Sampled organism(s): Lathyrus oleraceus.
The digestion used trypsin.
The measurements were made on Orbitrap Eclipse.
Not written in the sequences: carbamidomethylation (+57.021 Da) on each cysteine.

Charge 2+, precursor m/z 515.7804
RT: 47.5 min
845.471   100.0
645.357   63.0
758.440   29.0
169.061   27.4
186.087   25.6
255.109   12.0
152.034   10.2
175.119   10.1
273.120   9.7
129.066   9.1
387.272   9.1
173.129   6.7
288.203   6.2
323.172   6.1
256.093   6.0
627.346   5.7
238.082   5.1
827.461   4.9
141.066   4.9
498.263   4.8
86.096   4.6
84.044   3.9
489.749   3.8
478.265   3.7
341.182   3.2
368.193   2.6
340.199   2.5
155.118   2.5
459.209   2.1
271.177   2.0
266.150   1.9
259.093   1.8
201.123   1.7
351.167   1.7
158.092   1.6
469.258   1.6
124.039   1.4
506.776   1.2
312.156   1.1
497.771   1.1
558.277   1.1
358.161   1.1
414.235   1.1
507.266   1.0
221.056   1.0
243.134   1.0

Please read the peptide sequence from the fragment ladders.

A precursor at m/z 515.7804 with charge 2+ means a neutral mass of 1029.546 Da.

y ladder from the C-terminus, baseline water + proton = 19.018:
y1 175.119: +156.101 = R
y2 288.203: +113.084 = L/I
y3 387.272: +99.069 = V
y5 645.357: +258.085 = tentatively E + E
y6 758.440: +113.083 = L/I
y7 845.471: +87.031 = S
The gap from the last y ion to the whole peptide (MH+) is 185.08, which corresponds to a mass that would fit A + N, or G + Q

From the N-terminus, the b series, with one proton (1.007) as its origin:
b2 186.087: +185.080 = a mass that would fit A + N, or G + Q
b3 273.120: +87.033 = S

What the steps support is <185.080>SL<258.085>VLR; they leave the rest open. L = Leu or Ile.

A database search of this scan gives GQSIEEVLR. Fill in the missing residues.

185.080 Da is GQ, whose residues add up to 185.080.
258.085 Da is EE, whose residues add up to 258.085.
The whole peptide comes to 1029.545 Da, against 1029.546 measured.

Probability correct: 0.99
Explained peaks: 845.471 y(7) | 645.357 y(5) | 758.440 y(6) | 169.061 b(2)-NH3 | 186.087 b(2) | 255.109 b(3)-H2O | 175.119 y(1) | 273.120 b(3) | 387.272 y(3) | 173.129 int. SI-CO | 288.203 y(2) | 256.093 b(3)-NH3 | 627.346 y(5)-H2O | 827.461 y(7)-H2O | 86.096 imm(L/I) | 84.044 imm(E-H2O) | 478.265 y(8)-H2O^2 | 368.193 b(4)-H2O | 459.209 int. SIEE | 271.177 y(2)-NH3 | 259.093 int. EE | 201.123 int. SI | 158.092 a(2) | 506.776 parent-H2O^2 | 358.161 int. EEV | 414.235 y(7)-H2O^2 | 507.266 parent-NH3^2 | 243.134 int. IE